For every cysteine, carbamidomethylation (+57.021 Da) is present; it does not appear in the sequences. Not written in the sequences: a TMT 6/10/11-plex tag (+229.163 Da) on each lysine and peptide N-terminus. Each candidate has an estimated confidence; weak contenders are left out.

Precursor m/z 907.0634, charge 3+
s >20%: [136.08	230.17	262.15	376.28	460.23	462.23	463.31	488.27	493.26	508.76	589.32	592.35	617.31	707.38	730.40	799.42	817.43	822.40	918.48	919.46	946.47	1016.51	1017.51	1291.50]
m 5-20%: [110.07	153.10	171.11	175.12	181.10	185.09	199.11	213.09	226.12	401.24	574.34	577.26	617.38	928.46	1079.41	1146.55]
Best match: GNSELSEAENM(ox)DT(ph)PPDDESK 99%
Mods: oxidation on M11 and phosphorylation on T13; Molecular formula: C101[13C]8H174N25[15N]2O49PS; Calculated mass: 2718.1621 Da; Cleavages seen: 15 of 19; Species: Mus musculus; Precursor neutral mass: 2718.168 Da
Fragment annotation:
mz,ion
185.09,internal PD-CO
213.09,internal PD
230.17,intact tag
376.28,y1
401.24,b2
460.23,y6++
463.31,y2
488.27,b3
508.76,y7++
574.34,y3-H2O
589.32,a4
592.35,y3
617.31,b4
707.38,y4
730.40,b5
799.42,b6-H2O
817.43,b6
822.40,y5
918.48,a7
919.46,y6
928.46,b7-H2O
946.47,b7
1016.51,y7
1017.51,b8
1146.55,b9

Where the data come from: The biological source of the sample is Mus musculus. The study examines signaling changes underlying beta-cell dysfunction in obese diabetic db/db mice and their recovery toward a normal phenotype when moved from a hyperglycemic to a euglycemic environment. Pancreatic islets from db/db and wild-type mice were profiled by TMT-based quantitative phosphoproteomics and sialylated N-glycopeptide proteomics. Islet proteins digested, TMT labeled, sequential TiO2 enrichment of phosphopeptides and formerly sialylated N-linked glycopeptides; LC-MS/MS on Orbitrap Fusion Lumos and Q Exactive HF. The sample: strain: C57BL/6J; material: pancreatic islets.